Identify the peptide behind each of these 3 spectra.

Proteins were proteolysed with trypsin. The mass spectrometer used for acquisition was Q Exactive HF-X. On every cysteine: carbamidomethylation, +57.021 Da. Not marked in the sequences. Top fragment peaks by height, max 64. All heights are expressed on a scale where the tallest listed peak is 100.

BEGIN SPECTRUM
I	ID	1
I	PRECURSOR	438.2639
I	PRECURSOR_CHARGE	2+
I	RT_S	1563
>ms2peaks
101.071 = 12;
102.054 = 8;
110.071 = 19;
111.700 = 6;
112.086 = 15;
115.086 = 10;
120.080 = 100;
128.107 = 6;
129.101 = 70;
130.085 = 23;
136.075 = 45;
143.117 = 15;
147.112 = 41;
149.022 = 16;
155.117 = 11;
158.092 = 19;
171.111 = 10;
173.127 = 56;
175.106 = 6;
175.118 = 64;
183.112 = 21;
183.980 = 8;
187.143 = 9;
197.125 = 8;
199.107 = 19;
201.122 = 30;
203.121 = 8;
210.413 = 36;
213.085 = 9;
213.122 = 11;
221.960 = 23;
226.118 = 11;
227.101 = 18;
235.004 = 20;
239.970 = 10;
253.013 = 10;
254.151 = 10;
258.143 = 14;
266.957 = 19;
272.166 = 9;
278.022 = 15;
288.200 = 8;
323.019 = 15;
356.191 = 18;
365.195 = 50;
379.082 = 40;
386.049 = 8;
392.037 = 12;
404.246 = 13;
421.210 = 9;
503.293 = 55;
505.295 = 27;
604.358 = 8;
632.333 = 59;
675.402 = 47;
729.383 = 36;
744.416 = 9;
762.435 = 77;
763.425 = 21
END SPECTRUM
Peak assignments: 147.112 = y1 +K; 404.246 = y4 +SGI; 505.295 = y5 +T; 604.358 = y6 +V; 675.402 = y7 +A; 762.435 = y8 +S; 201.122 = b2 +IS; 272.166 = b3 +A; 129.101 = y1-H2O; 130.085 = y1-NH3; 744.416 = y8-H2O; 183.112 = b2-H2O; 254.151 = b3-H2O; 173.127 = a2; 258.143 = SAV internal
First choice: ISAVTSGIK - 0.99
Theoretical neutral mass: 874.5124 Da | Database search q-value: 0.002 | Order not fixed by the main ion series: S6-I8

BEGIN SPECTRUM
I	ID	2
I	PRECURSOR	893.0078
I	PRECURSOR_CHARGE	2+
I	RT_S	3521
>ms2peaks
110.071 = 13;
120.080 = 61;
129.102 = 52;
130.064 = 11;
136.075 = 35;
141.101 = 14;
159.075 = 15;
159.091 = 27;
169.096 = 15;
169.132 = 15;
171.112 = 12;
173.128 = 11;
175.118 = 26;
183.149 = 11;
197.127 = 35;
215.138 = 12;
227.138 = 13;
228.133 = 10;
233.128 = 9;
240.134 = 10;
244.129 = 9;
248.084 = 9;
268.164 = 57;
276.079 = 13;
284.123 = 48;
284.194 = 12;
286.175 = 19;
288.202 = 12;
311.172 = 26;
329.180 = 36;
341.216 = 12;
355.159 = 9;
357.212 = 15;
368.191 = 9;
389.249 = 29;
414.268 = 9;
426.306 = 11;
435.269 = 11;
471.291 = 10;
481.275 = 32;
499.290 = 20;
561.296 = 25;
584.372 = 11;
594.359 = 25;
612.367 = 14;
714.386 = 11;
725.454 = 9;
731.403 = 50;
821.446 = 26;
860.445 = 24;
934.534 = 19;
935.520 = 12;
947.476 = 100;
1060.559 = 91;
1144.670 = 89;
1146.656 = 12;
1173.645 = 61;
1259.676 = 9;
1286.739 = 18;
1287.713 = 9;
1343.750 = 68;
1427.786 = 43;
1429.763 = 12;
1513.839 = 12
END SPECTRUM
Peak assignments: 175.118 = y1 +R; 288.202 = y2 +L; 389.249 = y3 +T; 561.296 = y5 +GD; 731.403 = y7 +GI; 860.445 = y8 +E; 947.476 = y9 +S; 1060.559 = y10 +L; 1173.645 = y11 +L; 1286.739 = y12 +L; 1343.750 = y13 +G; 1513.839 = y15 +GL; 159.075 = b2 +SA; 329.180 = b4 +IG; 499.290 = b6 +LG; 612.367 = b7 +L; 725.454 = b8 +L; 311.172 = b4-H2O; 481.275 = b6-H2O; 594.359 = b7-H2O; 471.291 = a6; 584.372 = a7; 171.112 = IG internal; 197.127 = TL-H2O internal; 215.138 = TL internal; 228.133 = GLG internal; 284.194 = IGL internal; 341.216 = IGLG internal
First choice: SAIGLGLLLSEGIGDTLR - 0.99
Theoretical neutral mass: 1784.0044 Da | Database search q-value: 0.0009 | Order not fixed by the main ion series: S1-A2, G12-I13, G14-D15

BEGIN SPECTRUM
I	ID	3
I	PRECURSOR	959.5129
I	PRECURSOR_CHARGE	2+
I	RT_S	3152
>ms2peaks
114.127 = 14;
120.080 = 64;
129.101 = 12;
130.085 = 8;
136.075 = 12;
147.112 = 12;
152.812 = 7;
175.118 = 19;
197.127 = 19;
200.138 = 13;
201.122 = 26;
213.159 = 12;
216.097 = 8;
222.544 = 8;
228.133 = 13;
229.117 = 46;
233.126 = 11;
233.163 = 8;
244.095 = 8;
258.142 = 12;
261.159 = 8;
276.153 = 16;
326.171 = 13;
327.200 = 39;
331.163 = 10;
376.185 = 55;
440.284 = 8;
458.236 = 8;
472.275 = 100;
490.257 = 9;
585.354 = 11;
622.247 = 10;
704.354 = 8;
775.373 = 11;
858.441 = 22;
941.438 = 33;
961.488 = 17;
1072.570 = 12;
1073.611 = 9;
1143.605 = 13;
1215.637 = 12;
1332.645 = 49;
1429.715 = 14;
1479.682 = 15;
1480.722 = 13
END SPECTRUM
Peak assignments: 147.112 = y1 +K; 276.153 = y2 +E; 472.275 = y4 +PV; 585.354 = y5 +L; 858.441 = y8 +GES; 1072.570 = y10 +LT; 1143.605 = y11 +A; 229.117 = b2 +DL; 376.185 = b3 +F; 704.354 = b6 +ISQ; 129.101 = y1-H2O; 130.085 = y1-NH3; 258.142 = y2-H2O; 1429.715 = b14-NH3; 201.122 = a2; 197.127 = PV internal; 216.097 = SQ internal; 233.163 = LF-CO internal; 261.159 = LF internal; 326.171 = PVE internal; 120.080 = imm F
First choice: DLFISQAALTGESLPVEK - 0.99
Theoretical neutral mass: 1917.0095 Da | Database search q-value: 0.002 | Order not fixed by the main ion series: D1-L2, I4-Q6, L9-T10, G11-S13, P15-V16